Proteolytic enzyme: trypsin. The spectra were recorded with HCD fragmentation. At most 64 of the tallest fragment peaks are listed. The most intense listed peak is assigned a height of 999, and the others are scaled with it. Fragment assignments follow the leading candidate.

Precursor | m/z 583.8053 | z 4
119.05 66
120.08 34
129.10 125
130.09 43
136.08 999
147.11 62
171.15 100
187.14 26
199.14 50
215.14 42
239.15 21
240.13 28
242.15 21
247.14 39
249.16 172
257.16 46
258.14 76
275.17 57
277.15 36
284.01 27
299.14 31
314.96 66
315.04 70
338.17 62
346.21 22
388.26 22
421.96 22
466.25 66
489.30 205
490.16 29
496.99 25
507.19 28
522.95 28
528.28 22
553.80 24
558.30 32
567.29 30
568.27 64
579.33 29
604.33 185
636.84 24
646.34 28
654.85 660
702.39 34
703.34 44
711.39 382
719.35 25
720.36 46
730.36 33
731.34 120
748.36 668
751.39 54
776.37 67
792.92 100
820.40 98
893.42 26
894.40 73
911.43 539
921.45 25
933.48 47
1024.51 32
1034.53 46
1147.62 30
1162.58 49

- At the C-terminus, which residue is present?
  That is lysine (K).

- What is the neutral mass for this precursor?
  That works out to 2331.192 Da: (m/z − 1.00728) × 4.

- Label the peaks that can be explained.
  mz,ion
147.11,y1
275.17,y2
388.26,y3
489.30,y4
604.33,y5
751.39,y6
553.80,y9²⁺
654.85,y11²⁺
711.39,y12²⁺
792.92,y13²⁺
528.28,b5
748.36,b7
911.43,b8
1024.51,b9
129.10,y1-H2O
130.09,y1-NH3
257.16,y2-H2O
258.14,y2-NH3
646.34,y11-NH3²⁺
702.39,y12-H2O²⁺
567.29,b6-H2O
568.27,b6-NH3
730.36,b7-H2O
731.34,b7-NH3
893.42,b8-H2O
894.40,b8-NH3
187.14,IT-CO internal
215.14,IT internal
242.15,LQ internal
249.16,YI-CO internal
277.15,YI internal
120.08,imm. F
136.08,imm. Y

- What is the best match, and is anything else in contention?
  1. KLDNGGYYITTRAQFDTLQK (prob. 99%)